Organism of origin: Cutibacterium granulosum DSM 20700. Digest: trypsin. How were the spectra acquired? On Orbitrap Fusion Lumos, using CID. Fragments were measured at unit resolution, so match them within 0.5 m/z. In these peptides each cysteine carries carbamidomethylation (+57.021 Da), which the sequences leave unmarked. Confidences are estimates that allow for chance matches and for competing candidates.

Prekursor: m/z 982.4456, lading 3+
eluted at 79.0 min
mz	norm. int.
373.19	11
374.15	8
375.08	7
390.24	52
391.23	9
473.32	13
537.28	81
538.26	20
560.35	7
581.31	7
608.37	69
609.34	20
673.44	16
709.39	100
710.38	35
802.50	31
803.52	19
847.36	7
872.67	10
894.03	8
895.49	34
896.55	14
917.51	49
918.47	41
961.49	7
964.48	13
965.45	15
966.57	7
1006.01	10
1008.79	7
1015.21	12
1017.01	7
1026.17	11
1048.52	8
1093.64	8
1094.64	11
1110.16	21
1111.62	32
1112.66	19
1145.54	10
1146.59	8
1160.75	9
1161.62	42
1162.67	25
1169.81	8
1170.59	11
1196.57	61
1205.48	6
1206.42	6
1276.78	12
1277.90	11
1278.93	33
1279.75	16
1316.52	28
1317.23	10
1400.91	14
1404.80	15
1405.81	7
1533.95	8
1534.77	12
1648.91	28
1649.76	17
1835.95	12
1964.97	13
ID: YPLVSIEDPFDQEDWESWTAFNEK
How sure: confident, 99%
Formula: C136H185N29O45
Explained intensity: 74%
Backbone bonds with an ion: 15 of 23
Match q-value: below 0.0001
Species: Cutibacterium granulosum
Order not shown by the fragments: Y1-V4, P9-F10, E13-D14, E16-S17, N22-K24
Peak annotations: {"373.19": "y3-17", "390.24": "y3", "391.23": "y3+i", "473.32": "b4", "537.28": "y4", "538.26": "y4+i", "560.35": "b5", "581.31": "b10^2", "608.37": "y5", "609.34": "y5+i", "673.44": "b6", "709.39": "y6", "710.38": "y6+i", "802.50": "b7", "803.52": "b7+i", "895.49": "y7", "896.55": "y7+i", "917.51": "b8", "964.48": "y8-18", "965.45": "y8-17", "1006.01": "y16-18^2", "1015.21": "y16^2", "1017.01": "b17-18^2", "1026.17": "b17^2", "1093.64": "y9-18", "1110.16": "b18-18^2", "1111.62": "y9", "1112.66": "y9+i", "1160.75": "b19-18^2", "1161.62": "b10", "1162.67": "b10+i", "1169.81": "b19^2", "1205.48": "b20^2", "1276.78": "b11", "1277.90": "b11+i", "1278.93": "b21^2", "1404.80": "b12", "1405.81": "b12+i", "1648.91": "b14", "1649.76": "b14+i"}